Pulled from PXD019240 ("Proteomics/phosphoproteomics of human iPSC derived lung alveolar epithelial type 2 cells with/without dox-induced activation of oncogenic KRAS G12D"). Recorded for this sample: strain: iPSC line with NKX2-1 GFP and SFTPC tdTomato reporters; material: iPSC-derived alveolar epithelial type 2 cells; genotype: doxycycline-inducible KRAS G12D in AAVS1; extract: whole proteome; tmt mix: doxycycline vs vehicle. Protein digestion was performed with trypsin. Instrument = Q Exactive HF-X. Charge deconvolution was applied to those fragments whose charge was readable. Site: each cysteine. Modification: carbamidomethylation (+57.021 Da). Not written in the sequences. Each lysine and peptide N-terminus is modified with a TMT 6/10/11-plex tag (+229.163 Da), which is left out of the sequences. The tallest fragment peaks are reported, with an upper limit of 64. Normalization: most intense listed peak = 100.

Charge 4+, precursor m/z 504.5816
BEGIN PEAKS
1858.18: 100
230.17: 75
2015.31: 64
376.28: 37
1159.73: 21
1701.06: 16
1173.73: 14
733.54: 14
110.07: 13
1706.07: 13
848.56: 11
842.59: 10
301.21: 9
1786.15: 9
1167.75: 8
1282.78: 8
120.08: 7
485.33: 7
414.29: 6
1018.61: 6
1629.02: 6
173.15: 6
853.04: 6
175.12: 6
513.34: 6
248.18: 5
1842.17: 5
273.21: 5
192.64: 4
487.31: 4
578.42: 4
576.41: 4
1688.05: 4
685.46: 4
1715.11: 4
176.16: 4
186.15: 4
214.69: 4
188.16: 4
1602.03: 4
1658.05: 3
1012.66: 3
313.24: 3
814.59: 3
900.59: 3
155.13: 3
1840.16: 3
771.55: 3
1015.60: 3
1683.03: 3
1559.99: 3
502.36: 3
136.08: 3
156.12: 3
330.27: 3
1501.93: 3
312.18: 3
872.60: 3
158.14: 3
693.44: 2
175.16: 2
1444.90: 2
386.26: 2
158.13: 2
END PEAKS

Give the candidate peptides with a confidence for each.
ALAKPLDDKK
P(correct): 0.99

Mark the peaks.
| m/z | ion |
|---|---|
| 230.17 | intact tag |
| 2015.31 | precursor |
| 376.28 | y1 |
| 1173.73 | y6 |
| 733.54 | y2 |
| 848.56 | y3 |
| 842.59 | b4 |
| 301.21 | b1 |
| 1167.75 | b7 |
| 1282.78 | b8 |
| 485.33 | b3 |
| 414.29 | b2 |
| 273.21 | a1 |
| 1715.11 | y9 |
| 1602.03 | y8 |
| 814.59 | a4 |

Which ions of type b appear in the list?
b1, b2, b3, b4, b7 and b8.

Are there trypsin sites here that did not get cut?
Missed cleavages: 1; C-terminal to K9.